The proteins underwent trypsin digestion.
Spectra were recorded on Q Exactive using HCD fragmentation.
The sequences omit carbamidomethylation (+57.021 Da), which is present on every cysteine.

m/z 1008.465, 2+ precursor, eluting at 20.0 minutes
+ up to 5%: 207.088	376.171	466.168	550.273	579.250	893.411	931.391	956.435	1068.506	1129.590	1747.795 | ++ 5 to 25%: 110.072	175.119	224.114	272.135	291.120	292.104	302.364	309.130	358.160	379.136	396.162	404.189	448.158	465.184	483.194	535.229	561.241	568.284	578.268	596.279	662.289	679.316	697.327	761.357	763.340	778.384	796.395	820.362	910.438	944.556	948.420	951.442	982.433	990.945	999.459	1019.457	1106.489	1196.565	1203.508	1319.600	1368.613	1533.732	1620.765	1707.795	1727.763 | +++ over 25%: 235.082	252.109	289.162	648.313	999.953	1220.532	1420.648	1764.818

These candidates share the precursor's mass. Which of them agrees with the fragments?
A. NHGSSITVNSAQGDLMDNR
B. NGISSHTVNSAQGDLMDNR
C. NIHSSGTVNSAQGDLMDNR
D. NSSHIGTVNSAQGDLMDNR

Option: A; peptide: NHGSSITVNSAQGDLMDNR. Matched ions (b and y): 30 for A, 22 for B, 22 for C and 22 for D.

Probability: 99%
Fragment assignments:
b_2	252.109
y_2	289.162
y_13	1420.648
y_11	1220.532
y_17	1764.818
b_2-NH3	235.082
prec-NH3^2	999.953
y_5	648.313
b_6-H2O	578.268
y_12	1319.600
y_7	820.362
y_10	1106.489
b_6	596.279
b_3	309.130
y_18^2	951.442
b_4	396.162
b_8-H2O	778.384
y_9	1019.457
y_15	1620.765
y_8	948.420
b_7-H2O	679.316
b_8	796.395
y_14	1533.732
b_5	483.194
prec-H2O^2	999.459
y_16	1707.795
b_5-H2O	465.184
b_7	697.327
y_3	404.189
y_4	535.229
b_3-NH3	292.104
y_1	175.119
b_17	1727.763
a_2	224.114
a_6	568.284
b_4-NH3	379.136
b_9	910.438
Imm-H	110.072
b_14	1368.613
y_11-NH3	1203.508
b_12	1196.565
y_6	763.340
y_2-NH3	272.135
b_3-H2O	291.120
b_6-NH3	579.250
y_8-NH3	931.391
b_5-NH3	466.168
y_17-NH3	1747.795
b_11	1068.506
b_9-NH3	893.411